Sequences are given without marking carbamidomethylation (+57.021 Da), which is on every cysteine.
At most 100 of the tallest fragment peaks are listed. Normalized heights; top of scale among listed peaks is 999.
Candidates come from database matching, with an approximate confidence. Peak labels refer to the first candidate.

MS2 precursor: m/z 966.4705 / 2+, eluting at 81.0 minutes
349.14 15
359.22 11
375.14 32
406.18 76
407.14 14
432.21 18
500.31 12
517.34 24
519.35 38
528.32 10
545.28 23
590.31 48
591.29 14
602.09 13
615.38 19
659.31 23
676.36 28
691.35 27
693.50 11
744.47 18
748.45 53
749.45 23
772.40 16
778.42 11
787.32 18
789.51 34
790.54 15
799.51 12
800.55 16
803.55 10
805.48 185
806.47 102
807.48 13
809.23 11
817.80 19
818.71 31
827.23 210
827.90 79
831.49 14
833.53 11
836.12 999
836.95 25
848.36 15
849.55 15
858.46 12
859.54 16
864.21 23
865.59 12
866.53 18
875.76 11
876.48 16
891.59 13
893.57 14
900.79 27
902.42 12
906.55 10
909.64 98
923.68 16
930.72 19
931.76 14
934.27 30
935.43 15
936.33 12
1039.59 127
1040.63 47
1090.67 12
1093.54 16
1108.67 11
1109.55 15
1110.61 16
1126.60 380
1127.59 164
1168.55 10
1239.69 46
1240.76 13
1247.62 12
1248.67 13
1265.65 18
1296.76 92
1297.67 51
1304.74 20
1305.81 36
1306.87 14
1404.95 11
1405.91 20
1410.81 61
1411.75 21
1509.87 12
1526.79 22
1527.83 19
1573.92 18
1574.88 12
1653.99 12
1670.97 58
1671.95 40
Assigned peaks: y4 = 406.18, y5 = 519.35, y6 = 590.31, y7 = 691.35, y8 = 748.45, y9 = 805.48, y11 = 1039.59, y12 = 1126.60, y13 = 1239.69, y14 = 1296.76, y15 = 1410.81, y17 2+ = 836.12, y18 2+ = 909.64, b7 = 806.47, b10 = 1127.59, b15 = 1526.79, y17-H2O 2+ = 827.23, b6-NH3 = 676.36, b7-NH3 = 789.51, y4 isotope = 407.14, y6 isotope = 591.29, y8 isotope = 749.45, b7-NH3 isotope = 790.54, b7 isotope = 807.48, y11 isotope = 1040.63, y13 isotope = 1240.76, y14 isotope = 1297.67, y15 isotope = 1411.75, b15 isotope = 1527.83
First choice: NFPYNGISSFGGTAIGSSR (prob. 0.99)
Modified residues: none
Molecular formula: C85H126N24O28
Error: +4.7 ppm
Explained intensity: 72%
Protein: ATP-dependent 6-phosphofructokinase (pfkA, Q601D3)
Order not fixed by the main ion series: P3-Y4, S9-F10, G16-R19

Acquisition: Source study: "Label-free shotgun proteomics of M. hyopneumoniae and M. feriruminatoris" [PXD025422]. The study covers Mesomycoplasma hyopneumoniae 232 and Mycoplasma feriruminatoris. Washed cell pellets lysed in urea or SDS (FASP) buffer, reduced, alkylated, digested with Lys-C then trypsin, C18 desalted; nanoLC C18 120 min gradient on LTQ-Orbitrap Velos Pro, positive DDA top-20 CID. Proteolysis: trypsin. Spectra from LTQ Orbitrap Velos, fragmentation method CID. Fragments were measured at unit resolution, so match them within 0.5 m/z.